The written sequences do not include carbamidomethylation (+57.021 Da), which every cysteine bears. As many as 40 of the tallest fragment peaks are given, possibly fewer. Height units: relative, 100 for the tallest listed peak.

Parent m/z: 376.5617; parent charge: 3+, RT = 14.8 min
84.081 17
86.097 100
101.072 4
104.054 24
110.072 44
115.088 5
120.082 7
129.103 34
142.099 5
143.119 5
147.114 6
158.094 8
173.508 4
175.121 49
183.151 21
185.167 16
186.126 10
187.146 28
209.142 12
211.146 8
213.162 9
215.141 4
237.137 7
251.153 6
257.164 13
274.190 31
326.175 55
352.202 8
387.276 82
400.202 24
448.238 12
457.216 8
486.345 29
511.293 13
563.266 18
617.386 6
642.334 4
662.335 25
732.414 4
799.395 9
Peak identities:
175.121	y1 +R
274.190	y2 +V
387.276	y3 +I
486.345	y4 +V
617.386	y5 +M
732.414	y6 +D
186.126	b2 +GK
511.293	b5 +PID
642.334	b6 +M
158.094	y1-17
257.164	y2-17
183.151	internal-PI-28
185.167	internal-VI-28
211.146	internal-PI
213.162	internal-VI
326.175	internal-PID
457.216	internal-PIDM
84.081	imm(K-17)
86.097	imm(L/I)
104.054	imm(M)
Likeliest peptide: GKPIDMVIVR - very strong
Monoisotopic mass: 1126.6533 Da
Mass error: +8.9 ppm
Backbone bonds with an ion: 7 of 9
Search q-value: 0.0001
Residues the ladder does not order: G1-K2, P3-I4

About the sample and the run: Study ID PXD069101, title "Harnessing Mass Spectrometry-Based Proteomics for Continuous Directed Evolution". Organism(s): Saccharomyces cerevisiae. Sample details: method: nano C18 LC, Orbitrap Fusion DDA, label-free. Protein cleavage by trypsin. Fragmentation | HCD.